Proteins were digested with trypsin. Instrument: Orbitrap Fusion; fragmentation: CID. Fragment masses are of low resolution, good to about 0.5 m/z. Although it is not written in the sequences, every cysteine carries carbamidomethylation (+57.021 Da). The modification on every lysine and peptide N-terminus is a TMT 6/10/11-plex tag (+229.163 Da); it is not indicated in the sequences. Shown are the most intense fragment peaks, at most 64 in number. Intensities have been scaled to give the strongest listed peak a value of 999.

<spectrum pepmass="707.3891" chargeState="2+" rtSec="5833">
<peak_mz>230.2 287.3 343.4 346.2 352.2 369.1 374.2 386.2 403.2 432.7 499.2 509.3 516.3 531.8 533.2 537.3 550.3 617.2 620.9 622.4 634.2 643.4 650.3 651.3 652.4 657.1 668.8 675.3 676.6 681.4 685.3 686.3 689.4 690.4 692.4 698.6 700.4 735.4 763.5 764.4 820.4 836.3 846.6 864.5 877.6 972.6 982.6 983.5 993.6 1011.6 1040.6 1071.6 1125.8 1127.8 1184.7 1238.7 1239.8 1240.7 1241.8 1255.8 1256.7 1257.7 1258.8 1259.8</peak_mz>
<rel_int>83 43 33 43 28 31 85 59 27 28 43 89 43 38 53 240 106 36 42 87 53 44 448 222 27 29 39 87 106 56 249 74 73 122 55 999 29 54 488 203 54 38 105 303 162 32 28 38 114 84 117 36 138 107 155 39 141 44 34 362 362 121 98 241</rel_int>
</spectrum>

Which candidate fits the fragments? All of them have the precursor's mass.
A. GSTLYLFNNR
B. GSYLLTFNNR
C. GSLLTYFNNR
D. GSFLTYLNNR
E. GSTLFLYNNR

The answer is B.

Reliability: 99%
Matched peaks: 287.3 b(1) | 346.2 a(2) | 374.2 b(2) | 386.2 y(3)-NH3 | 403.2 y(3) | 509.3 a(3) | 533.2 y(4)-NH3 | 537.3 b(3) | 550.3 y(4) | 622.4 a(4) | 650.3 b(4) | 651.3 y(5) | 652.4 y(5) 13C | 698.6 p-H2O++ | 763.5 b(5) | 764.4 y(6) | 846.6 b(6)-H2O | 864.5 b(6) | 877.6 y(7) | 993.6 b(7)-H2O | 1011.6 b(7) | 1040.6 y(8) | 1125.8 b(8) | 1127.8 y(9) | 1239.8 b(9) | 1240.7 b(9) 13C